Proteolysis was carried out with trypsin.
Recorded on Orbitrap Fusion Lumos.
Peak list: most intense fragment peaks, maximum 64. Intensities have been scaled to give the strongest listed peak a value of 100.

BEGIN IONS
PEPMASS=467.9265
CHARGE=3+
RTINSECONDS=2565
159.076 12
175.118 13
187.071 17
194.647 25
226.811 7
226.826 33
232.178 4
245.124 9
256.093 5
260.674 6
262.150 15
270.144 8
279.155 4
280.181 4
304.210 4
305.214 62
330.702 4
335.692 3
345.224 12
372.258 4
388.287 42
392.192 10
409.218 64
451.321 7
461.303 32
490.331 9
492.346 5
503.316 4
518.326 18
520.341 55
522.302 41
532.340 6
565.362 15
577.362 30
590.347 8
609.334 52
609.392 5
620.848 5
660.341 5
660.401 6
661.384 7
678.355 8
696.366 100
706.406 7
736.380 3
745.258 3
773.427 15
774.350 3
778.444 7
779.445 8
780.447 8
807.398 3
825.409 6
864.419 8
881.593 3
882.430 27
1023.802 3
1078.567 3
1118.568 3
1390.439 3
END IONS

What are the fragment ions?
175.12 [y1], 262.15 [y2], 409.22 [y3], 522.30 [y4], 609.33 [y5], 696.37 [y6], 825.41 [y7], 882.43 [y8], 520.34 [b2], 260.67 [b2^2+], 577.36 [b3], 706.41 [b4], 245.12 [y2-NH3], 392.19 [y3-NH3], 678.36 [y6-H2O], 807.40 [y7-H2O], 864.42 [y8-H2O], 503.32 [b2-NH3], 280.18 [b3-H2O^2+], 492.35 [a2], 159.08 [internal GE-CO], 187.07 [internal GE], 490.33 [internal K(+304.21)G], 305.21 [whole tag]

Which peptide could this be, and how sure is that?
SK(+304.21)GESSLFSR (confidence 0.99)

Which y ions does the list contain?
y1, y2, y3, y4, y5, y6, y7 and y8.

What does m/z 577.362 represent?
That's b3 at m/z 577.362, in other words the first 3 residues (SKG), charge 1+.

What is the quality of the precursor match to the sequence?
Against the calculated m/z of 467.9268, the error is -0.5 ppm.